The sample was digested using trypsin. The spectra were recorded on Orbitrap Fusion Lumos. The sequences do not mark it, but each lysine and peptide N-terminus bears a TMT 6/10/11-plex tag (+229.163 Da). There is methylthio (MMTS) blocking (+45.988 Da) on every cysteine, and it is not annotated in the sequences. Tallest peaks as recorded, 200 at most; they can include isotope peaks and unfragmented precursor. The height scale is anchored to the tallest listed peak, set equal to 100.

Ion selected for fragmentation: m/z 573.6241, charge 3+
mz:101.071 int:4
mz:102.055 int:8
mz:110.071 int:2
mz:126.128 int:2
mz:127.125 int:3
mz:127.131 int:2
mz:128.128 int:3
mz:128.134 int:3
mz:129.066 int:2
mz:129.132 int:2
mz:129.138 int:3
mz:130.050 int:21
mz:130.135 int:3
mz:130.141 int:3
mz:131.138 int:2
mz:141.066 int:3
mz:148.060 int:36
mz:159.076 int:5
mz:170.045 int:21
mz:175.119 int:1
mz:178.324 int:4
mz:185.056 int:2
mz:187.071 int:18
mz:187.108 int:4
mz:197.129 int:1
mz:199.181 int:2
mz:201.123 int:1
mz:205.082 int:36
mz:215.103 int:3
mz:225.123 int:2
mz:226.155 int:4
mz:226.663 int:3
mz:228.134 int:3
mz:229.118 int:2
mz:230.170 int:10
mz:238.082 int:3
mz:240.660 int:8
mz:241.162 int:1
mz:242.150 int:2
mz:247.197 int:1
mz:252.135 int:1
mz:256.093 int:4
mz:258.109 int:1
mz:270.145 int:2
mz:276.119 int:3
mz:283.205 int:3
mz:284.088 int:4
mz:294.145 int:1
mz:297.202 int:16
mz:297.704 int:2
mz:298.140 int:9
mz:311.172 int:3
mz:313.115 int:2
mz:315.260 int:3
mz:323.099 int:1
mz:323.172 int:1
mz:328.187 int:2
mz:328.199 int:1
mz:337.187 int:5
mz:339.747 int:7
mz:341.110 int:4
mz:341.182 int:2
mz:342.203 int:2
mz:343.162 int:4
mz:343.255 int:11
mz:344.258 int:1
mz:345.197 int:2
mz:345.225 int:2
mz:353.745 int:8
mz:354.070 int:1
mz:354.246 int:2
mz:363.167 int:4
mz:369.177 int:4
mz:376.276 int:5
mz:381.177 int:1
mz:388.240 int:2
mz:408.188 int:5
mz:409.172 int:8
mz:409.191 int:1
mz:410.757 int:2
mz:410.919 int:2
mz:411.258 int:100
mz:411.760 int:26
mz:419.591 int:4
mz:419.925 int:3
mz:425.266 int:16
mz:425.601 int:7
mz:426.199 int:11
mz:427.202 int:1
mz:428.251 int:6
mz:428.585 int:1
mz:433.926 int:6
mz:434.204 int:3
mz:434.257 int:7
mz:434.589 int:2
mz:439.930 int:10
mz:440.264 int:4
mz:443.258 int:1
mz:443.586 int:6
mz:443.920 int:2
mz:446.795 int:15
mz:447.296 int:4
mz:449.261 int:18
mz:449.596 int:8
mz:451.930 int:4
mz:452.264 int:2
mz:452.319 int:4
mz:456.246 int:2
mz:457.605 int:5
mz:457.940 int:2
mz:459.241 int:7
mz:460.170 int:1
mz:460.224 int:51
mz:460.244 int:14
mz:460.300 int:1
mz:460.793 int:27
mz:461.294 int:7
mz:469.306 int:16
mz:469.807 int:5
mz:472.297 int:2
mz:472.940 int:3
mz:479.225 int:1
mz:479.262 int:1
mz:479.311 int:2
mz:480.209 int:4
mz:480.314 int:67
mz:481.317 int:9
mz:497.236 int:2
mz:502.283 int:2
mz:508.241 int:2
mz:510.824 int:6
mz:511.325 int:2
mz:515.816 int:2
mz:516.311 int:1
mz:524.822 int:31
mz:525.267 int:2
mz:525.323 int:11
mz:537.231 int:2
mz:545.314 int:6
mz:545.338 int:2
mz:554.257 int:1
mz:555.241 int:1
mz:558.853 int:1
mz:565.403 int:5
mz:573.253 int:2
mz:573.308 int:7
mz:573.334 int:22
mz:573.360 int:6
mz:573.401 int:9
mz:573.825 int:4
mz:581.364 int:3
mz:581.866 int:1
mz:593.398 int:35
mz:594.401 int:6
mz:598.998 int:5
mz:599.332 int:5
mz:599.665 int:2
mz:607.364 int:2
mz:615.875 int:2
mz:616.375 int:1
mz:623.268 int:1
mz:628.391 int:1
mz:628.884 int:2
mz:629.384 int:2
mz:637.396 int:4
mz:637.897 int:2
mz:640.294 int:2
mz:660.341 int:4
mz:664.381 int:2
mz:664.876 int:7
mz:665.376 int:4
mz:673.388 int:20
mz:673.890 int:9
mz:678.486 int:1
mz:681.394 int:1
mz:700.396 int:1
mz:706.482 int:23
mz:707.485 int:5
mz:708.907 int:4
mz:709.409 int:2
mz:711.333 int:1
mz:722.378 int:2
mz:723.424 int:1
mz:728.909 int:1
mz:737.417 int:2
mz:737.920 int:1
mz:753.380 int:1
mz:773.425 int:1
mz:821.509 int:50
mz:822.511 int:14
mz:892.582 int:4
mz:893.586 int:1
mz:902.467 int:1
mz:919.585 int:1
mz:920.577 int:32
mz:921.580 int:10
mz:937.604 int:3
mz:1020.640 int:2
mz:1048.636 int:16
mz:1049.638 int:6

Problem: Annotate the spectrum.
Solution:
ion	m/z
y(1)+	148.060
y(2)+	205.082
y(3)+	276.119
b(1)+	343.255
b(2)+	480.314
b(2)++	240.660
b(3)+	593.398
b(3)++	297.202
b(4)+	706.482
b(4)++	353.745
b(5)+	821.509
b(5)++	411.258
b(6)+	920.577
b(6)++	460.793
b(7)+	1048.636
b(7)++	524.822
b(8)++	581.364
b(10)++	722.378
y(1)-H2O+	130.050
y(2)-H2O+	187.071
y(3)-H2O+	258.109
y(5)-H3PO4+	460.170
b(7)-H2O++	515.816
b(7)-NH3++	516.311
b(9)-H3PO4++	615.875
b(10)-H3PO4++	673.388
b(11)-H3PO4++	708.907
b(12)-H3PO4++	737.417
a(1)+	315.260
a(2)+	452.319
a(3)+	565.403
a(4)+	678.486
a(6)+	892.582
a(7)+	1020.640
int. AG	129.066
int. DV-CO	187.108
int. ID-CO	201.123
int. DV	215.103
int. VQ	228.134
int. ID	229.118
int. QL	242.150
int. IDV	328.187
int. IID	342.203
int. DVQ	343.162
int. S(ph)DA	354.070
int. IDVQ	456.246
int. HIID	479.262
imm. Q	101.071
imm. E	102.055
imm. H	110.071
intact tag	230.170
reporter	126.128
reporter	127.125
reporter	127.131
reporter	128.128
reporter	128.134
reporter	129.132
reporter	129.138
reporter	130.135
reporter	130.141
reporter	131.138
b(2)++ iso1	241.162
b(3)++ iso1	297.704
b(1)+ iso1	344.258
b(4)++ iso1	354.246
b(5)++ iso1	411.760
b(6)++ iso1	461.294
b(2)+ iso1	481.317
b(7)++ iso1	525.323
b(8)++ iso1	581.866
b(3)+ iso1	594.401
b(9)-H3PO4++ iso1	616.375
b(10)-H3PO4++ iso1	673.890
b(4)+ iso1	707.485
b(11)-H3PO4++ iso1	709.409
b(12)-H3PO4++ iso1	737.920
b(5)+ iso1	822.511
a(6)+ iso1	893.586
b(6)+ iso1	921.580
b(7)+ iso1	1049.638

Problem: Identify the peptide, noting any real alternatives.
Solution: LHIIDVQLS(ph)DAGE (0.99)

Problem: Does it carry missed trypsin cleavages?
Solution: The peptide contains none.

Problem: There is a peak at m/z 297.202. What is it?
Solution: Ion: b(3)++. m/z: 297.202. Corresponds to the first 3 residues (LHI), charge 2+.